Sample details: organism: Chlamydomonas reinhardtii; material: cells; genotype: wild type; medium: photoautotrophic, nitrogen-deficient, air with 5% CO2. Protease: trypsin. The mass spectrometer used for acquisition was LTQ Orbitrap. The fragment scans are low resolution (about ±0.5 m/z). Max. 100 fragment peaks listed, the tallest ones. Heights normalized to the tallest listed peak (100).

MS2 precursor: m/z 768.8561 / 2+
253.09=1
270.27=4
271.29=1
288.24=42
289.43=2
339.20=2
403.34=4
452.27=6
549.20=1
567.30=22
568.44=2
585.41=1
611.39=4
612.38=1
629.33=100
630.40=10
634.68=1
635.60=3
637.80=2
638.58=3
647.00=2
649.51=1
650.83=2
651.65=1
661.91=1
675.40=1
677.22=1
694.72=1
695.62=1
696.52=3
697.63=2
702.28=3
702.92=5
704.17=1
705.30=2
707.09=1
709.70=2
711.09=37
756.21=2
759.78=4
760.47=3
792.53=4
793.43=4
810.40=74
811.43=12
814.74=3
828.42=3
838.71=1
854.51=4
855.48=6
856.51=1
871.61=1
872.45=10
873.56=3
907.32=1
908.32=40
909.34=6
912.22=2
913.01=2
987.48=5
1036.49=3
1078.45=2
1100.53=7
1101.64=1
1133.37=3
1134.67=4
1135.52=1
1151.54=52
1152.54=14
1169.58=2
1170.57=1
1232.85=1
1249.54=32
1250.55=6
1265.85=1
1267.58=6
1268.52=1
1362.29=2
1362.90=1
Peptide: RLS[Phospho]LDQDPEDLR
Conf.: 99%
Modified residues: phosphorylation on S3
Elemental formula: C60H102N19O26P
Theoretical neutral mass: 1535.6981 Da
Bonds covered: 7 of 11
Observed mass: 1535.698 Da
Order not fixed by the main ion series: R1-L2, L4-D5, P8-E9, L11-R12
Peak assignments:
y2	288.24
b3-H3PO4	339.20
y3	403.34
b4-H3PO4	452.27
b5-H3PO4	567.30
b5-H3PO4 M+1	568.44
y5-H2O	611.39
y5	629.33
y5 M+1	630.40
b6	793.43
b7-H3PO4	810.40
b7-H3PO4 M+1	811.43
y7-H2O	854.51
y7-NH3	855.48
y7-NH3 M+1	856.51
y7	872.45
y7 M+1	873.56
b7	908.32
b7 M+1	909.34
b9-H3PO4	1036.49
y9	1100.53
y9 M+1	1101.64
b10-H3PO4	1151.54
b10-H3PO4 M+1	1152.54
y10-H3PO4	1169.58
y10-H3PO4 M+1	1170.57
b10	1249.54
y10	1267.58
y10 M+1	1268.52